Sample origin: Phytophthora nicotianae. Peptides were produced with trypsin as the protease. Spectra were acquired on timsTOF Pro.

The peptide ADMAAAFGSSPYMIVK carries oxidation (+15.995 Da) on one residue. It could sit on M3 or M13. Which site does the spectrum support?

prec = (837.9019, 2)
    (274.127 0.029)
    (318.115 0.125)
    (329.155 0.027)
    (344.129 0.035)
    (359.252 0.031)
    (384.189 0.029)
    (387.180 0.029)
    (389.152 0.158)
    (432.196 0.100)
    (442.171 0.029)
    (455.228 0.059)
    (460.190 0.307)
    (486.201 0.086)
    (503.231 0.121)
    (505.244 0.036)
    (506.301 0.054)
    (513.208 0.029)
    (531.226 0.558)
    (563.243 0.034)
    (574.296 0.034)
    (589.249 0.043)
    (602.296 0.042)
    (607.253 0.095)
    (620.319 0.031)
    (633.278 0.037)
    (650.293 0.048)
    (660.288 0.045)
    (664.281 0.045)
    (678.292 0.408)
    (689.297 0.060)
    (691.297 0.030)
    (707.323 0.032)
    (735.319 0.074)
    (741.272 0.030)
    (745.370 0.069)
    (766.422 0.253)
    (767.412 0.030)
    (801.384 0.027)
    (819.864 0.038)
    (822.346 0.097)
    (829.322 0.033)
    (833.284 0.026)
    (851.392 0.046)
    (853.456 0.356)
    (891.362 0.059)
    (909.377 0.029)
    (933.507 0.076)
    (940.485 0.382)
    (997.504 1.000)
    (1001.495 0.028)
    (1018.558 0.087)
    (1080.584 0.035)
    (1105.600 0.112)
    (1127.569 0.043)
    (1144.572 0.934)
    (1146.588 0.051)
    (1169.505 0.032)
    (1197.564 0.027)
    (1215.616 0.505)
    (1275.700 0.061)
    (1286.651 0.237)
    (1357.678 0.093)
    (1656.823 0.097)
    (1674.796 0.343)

M13 is the modified position, so the peptide reads ADMAAAFGSSPYM(+15.99)IVK. The site that agrees with b6 at 531.226, y9 at 997.504 and y10 at 1144.572 is M13 and not M3.

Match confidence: high
Marked peaks:
506.301 y4
766.422 y6
853.456 y7
940.485 y8
997.504 y9
1144.572 y10
1215.616 y11
1286.651 y12
1357.678 y13
318.115 b3
389.152 b4
460.190 b5
531.226 b6
678.292 b7
735.319 b8
822.346 b9
909.377 b10
1169.505 b12
933.507 y9-CH4SO
1080.584 y10-CH4SO
1127.569 y10-NH3
442.171 b5-H2O
513.208 b6-H2O
660.288 b7-H2O
891.362 b10-H2O
432.196 a5
503.231 a6
707.323 a8
1674.796 precursor
620.319 int(PYM(+15.99)IV)